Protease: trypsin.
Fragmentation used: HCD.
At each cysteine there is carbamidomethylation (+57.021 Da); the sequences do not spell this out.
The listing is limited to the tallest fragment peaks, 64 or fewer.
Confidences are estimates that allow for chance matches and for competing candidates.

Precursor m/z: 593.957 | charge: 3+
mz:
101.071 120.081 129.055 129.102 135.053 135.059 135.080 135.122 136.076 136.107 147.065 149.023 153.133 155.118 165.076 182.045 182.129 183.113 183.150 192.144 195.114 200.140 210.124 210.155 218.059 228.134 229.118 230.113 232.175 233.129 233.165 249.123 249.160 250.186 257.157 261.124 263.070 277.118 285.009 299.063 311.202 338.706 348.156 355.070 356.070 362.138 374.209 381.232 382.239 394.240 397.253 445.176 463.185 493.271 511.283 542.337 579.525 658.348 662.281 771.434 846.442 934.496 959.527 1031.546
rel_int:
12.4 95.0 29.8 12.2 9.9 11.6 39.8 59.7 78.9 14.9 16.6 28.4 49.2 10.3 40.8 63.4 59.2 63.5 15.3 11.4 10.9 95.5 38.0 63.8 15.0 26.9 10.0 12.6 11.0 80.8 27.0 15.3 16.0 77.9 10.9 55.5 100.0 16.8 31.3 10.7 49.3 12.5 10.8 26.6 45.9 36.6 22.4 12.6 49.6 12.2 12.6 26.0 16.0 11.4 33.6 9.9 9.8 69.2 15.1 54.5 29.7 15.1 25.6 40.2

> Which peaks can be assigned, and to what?
101.071 Q immonium; 120.081 F immonium; 135.122 y1-H2O; 136.076 Y immonium; 136.107 y1-NH3; 153.133 y1; 183.113 y4-NH3++; 192.144 y2-H2O; 210.155 y2; 230.113 internal-TQ; 233.129 internal-PY-CO; 249.123 internal-FE-CO; 261.124 internal-PY; 263.070 b2; 277.118 internal-FE; 311.202 y3; 348.156 internal-M(ox)VT; 362.138 b3; 374.209 internal-PYL; 382.239 y4; 445.176 b4-H2O; 463.185 b4; 493.271 y5-H2O; 511.283 y5; 658.348 y6; 662.281 b6; 771.434 y7; 934.496 y8; 1031.546 y9

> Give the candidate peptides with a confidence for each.
* DM(ox)VTQASPYLFEATGK(+6) [0.99]